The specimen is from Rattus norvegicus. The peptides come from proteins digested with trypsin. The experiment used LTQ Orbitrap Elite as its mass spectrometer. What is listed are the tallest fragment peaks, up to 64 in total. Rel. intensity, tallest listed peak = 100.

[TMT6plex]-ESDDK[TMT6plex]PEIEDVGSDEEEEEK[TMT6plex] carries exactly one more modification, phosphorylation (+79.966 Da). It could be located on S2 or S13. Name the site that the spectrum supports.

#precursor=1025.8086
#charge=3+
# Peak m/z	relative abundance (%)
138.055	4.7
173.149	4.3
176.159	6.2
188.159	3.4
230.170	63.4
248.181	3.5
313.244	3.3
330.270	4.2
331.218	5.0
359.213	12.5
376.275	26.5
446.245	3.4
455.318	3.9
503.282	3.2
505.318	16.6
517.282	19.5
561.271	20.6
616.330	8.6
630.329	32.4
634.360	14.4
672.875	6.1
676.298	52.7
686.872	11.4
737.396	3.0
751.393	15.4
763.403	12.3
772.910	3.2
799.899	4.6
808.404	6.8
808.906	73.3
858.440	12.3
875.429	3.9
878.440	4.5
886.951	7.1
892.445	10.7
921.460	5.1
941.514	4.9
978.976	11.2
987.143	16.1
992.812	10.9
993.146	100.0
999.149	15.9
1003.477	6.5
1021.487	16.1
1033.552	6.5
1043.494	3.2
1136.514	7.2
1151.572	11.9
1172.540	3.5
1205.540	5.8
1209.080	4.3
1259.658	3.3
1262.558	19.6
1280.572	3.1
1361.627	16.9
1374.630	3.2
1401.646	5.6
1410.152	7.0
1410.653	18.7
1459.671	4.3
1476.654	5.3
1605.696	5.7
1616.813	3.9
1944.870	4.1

The modified residue is S13: [TMT6plex]-ESDDK[TMT6plex]PEIEDVGS[Phospho]DEEEEEK[TMT6plex]. The fragment evidence, b7++ at 630.329, b4 at 676.298 and b10++ at 808.906, agrees with S13 but not with S2.

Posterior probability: 0.99
Interpreted peaks: 230.170 (whole tag) | 331.218 (a1) | 359.213 (b1) | 376.275 (y1) | 446.245 (b2) | 455.318 (internal-K[TMT6plex]P) | 505.318 (y2) | 517.282 (b5++) | 561.271 (b3) | 630.329 (b7++) | 634.360 (y3) | 676.298 (b4) | 686.872 (b8++) | 751.393 (b9++) | 763.403 (y4) | 799.899 (b10-H2O++) | 808.906 (b10++) | 858.440 (b11++) | 878.440 (b12-NH3++) | 886.951 (b12++) | 892.445 (y5) | 921.460 (b13-H3PO4++) | 978.976 (b14-H3PO4++) | 993.146 (precursor-H3PO4+++) | 1003.477 (y6-H2O) | 1021.487 (y6) | 1033.552 (b5) | 1043.494 (b15-H3PO4++) | 1136.514 (y7) | 1151.572 (y16-H3PO4++) | 1172.540 (b17-H3PO4++) | 1205.540 (y8-H3PO4) | 1209.080 (y17-H3PO4++) | 1259.658 (b7) | 1262.558 (y9-H3PO4) | 1361.627 (y10-H3PO4) | 1476.654 (y11-H3PO4) | 1605.696 (y12-H3PO4) | 1616.813 (b10) | 1944.870 (y15-H3PO4)